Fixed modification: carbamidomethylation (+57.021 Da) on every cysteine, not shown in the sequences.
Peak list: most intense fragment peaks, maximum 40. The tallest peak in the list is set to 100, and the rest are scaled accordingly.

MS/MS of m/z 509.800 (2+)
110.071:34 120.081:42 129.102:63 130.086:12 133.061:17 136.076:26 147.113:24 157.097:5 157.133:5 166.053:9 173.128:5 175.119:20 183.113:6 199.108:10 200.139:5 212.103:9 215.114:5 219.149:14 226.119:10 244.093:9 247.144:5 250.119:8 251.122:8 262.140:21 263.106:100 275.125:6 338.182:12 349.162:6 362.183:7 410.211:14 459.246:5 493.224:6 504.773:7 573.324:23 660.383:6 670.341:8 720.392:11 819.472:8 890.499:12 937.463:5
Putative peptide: KAVFDITPK
How sure: 0.99
Close rivals: nothing close
Modifications: none
Monoisotopic mass: 1017.5859 Da
Explained intensity: 32%
Bonds covered: 5 of 8
Measured neutral mass: 1017.585 Da
Cleavage: one end was not made by the enzyme
Peak labels: 129.102: y1-H2O, 120.081: imm(F), 147.113: y1, 573.324: y5, 130.086: y1-NH3, 890.499: y8, 720.392: y6, 183.113: b2-NH3, 200.139: b2

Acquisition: The digesting enzyme was trypsin. Instrument: Orbitrap Exploris 480, HCD.